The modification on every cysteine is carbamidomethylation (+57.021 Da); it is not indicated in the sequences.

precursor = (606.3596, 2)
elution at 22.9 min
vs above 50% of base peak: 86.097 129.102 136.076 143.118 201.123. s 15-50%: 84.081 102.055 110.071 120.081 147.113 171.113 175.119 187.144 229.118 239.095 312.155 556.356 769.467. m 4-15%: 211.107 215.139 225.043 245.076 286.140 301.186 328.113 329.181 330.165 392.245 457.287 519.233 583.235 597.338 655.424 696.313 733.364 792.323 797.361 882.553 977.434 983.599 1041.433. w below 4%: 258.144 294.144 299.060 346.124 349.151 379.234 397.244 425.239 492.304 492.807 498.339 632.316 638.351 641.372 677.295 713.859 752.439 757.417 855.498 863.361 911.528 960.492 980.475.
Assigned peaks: {"147.113": "y1 +K", "301.186": "y3 +PG", "457.287": "y4 +R", "556.356": "y5 +V", "655.424": "y6 +V", "769.467": "y7 +N", "882.553": "y8 +I", "983.599": "y9 +T", "492.304": "y9(2+)", "229.118": "b2 +EV", "330.165": "b3 +T", "911.528": "b8", "129.102": "y1-H2O", "752.439": "y7-NH3", "211.107": "b2-H2O", "312.155": "b3-H2O", "425.239": "b4-H2O", "638.351": "b6-H2O", "102.055": "a1", "201.123": "a2", "187.144": "TI-CO internal", "215.139": "TI internal", "329.181": "TIN internal", "84.081": "immonium K-NH3", "86.097": "immonium L/I", "492.807": "y9(2+) M+1"}
Possible peptides:
1. EVTINVVRPGK (firm)
Molecular formula: C53H94N16O16; Calculated mass: 1210.7034 Da; Mass error: +1.1 ppm; Bonds covered: 8 of 10; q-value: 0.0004; Observed mass: 1210.705 Da

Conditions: Proteolysis: trypsin. Acquisition was done on Q Exactive HF.